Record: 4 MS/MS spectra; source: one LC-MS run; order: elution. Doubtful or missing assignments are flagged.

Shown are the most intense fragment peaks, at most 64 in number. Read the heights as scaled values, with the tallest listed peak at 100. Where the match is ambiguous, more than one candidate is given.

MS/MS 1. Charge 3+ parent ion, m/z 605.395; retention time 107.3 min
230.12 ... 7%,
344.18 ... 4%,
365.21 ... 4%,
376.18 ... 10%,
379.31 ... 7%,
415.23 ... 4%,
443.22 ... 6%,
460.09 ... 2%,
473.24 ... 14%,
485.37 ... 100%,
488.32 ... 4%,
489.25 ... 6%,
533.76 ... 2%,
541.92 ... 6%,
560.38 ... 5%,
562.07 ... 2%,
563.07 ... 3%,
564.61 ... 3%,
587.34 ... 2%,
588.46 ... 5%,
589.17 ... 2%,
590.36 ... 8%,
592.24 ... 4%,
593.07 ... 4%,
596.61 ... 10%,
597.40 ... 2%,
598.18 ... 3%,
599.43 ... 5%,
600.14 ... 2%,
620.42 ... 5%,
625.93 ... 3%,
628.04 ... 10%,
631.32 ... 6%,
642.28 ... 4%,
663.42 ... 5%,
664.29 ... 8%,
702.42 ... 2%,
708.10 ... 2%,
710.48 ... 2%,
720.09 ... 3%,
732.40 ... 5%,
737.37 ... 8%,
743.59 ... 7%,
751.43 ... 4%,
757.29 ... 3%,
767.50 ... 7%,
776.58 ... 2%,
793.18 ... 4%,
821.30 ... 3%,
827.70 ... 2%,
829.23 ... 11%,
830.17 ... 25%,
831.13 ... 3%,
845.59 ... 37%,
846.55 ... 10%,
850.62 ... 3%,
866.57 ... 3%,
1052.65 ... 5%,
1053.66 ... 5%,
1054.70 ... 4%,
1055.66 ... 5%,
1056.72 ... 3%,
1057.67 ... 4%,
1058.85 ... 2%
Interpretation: (+229.16)-VAK(+229.16)PDLTAALK(+229.16)
Estimated confidence: 0.99
Explained peaks:
376.18: y1
485.37: b5^2+
489.25: y2
541.92: b6^2+
560.38: y3
628.04: b8^2+
631.32: y4
663.42: b9^2+
732.40: y5
743.59: y10^2+
845.59: y6
846.55: y6 iso1
1057.67: y8
1058.85: y8 iso1

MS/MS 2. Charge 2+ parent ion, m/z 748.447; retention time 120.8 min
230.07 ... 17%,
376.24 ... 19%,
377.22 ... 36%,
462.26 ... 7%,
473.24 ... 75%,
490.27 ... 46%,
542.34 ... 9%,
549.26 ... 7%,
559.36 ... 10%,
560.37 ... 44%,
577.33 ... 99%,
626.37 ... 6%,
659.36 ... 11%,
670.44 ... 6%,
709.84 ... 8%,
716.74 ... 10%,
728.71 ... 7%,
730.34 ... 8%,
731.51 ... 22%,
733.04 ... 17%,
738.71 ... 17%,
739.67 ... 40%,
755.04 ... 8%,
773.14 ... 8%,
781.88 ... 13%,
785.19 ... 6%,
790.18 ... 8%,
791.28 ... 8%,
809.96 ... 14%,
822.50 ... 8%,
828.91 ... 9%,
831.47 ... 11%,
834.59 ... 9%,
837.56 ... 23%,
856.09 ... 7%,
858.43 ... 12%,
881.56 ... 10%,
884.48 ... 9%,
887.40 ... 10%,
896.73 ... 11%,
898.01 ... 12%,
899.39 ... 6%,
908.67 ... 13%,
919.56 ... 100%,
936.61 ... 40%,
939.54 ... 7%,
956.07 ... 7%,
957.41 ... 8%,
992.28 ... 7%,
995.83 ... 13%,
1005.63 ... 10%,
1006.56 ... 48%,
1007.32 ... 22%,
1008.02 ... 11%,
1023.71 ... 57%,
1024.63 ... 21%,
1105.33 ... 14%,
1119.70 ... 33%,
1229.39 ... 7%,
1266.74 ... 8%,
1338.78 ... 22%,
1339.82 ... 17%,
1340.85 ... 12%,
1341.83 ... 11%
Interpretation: (+229.16)-FLSPYVSPK(+229.16)
Estimated confidence: 0.99
Explained peaks:
376.24: y1
377.22: b1
462.26: a2
473.24: y2
490.27: b2
542.34: y3-18
549.26: a3
559.36: b3-18
560.37: y3
577.33: b3
659.36: y4
739.67: parent-18^2+
822.50: y5
837.56: b5
919.56: y6
936.61: b6
1005.63: b7-18
1006.56: y7
1023.71: b7
1024.63: b7 iso1
1119.70: y8

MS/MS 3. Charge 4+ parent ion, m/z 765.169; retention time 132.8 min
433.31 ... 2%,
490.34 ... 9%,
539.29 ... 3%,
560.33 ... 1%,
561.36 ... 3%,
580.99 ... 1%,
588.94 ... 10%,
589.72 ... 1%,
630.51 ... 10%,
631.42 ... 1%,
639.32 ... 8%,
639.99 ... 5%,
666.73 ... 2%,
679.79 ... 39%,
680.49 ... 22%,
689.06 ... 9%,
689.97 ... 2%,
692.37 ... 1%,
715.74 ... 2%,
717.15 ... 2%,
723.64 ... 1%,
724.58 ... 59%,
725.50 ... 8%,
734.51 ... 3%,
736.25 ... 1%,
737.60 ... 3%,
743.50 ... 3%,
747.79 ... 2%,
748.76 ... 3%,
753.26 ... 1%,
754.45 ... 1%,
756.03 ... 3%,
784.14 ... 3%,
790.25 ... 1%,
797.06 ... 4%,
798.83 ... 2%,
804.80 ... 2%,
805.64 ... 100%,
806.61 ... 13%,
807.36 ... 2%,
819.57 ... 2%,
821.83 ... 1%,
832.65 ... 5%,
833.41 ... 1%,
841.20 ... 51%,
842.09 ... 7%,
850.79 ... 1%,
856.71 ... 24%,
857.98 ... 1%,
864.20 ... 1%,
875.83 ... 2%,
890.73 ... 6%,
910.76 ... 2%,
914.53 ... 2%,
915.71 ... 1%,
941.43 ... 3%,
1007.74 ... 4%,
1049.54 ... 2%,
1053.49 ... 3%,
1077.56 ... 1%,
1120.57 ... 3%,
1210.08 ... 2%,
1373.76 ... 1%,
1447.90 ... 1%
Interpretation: (+229.16)-SSGPTSLFAVTVAPPGARQ(+0.98)GQQQAGGK(+229.16) as its M+1 isotope
Estimated confidence: 0.30
Could also be: (+229.16)-SSGPTSLFAVTVAPPGARQGQ(+0.98)QQAGGK(+229.16) as its M+1 isotope (confidence 0.25); (+229.16)-SSGPTSLFAVTVAPPGARQGQQQ(+0.98)AGGK(+229.16) as its M+1 isotope (confidence 0.25); (+229.16)-SSGPTSLFAVTVAPPGARQGQQ(+0.98)QAGGK(+229.16) as its M+1 isotope (confidence 0.10)
Explained peaks, assuming the first:
490.34: y3
561.36: y4
588.94: b10^2+
630.51: b11-18^2+
679.79: y11^2+
689.06: b12^2+
724.58: b13^2+
805.64: y14^2+
841.20: y15^2+
890.73: y16^2+
1120.57: b21^2+

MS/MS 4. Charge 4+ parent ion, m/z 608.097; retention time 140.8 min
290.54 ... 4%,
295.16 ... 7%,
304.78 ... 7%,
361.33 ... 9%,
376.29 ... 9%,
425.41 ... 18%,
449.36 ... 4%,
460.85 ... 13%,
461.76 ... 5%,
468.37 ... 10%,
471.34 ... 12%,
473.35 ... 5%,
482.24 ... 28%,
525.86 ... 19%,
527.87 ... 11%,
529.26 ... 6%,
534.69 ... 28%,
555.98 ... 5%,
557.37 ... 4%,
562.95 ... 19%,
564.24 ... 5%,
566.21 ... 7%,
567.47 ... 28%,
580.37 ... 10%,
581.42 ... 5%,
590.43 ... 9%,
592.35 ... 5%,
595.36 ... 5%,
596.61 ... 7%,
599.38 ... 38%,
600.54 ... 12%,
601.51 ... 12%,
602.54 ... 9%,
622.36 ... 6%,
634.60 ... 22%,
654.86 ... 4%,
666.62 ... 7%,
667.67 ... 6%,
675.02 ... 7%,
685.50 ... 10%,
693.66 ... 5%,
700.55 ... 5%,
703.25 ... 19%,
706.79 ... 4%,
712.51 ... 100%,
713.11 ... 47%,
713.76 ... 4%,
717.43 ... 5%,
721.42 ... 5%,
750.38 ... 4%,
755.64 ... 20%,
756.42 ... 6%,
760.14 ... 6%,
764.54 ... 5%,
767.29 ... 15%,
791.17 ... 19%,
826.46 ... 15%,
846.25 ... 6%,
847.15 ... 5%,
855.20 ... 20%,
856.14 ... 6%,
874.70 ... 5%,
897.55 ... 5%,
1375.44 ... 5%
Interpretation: (+229.16)-LQHIQAPLSWELVRPHIY
Estimated confidence: 0.99
Explained peaks:
295.16: y2
304.78: b3^2+
361.33: b4^2+
425.41: b5^2+
449.36: y7^2+
460.85: b6^2+
471.34: b2
527.87: y13^3+
529.26: y4
580.37: a3
590.43: b3-18
634.60: b14^3+
685.50: y5
712.51: b16^3+
721.42: b4
755.64: y12^2+
767.29: b11^2+ or y6-17
791.17: y13^2+
855.20: y14^2+
897.55: y7

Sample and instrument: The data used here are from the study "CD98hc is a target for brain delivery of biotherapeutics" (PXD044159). The biological source of the sample is Homo sapiens. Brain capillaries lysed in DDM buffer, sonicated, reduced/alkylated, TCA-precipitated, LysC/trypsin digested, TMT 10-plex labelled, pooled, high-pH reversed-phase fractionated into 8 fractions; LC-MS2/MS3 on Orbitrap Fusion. The proteins were cleaved with trypsin. Precursors were fragmented using CID; instrument: Orbitrap Fusion. Fragment tolerance: 0.5 m/z.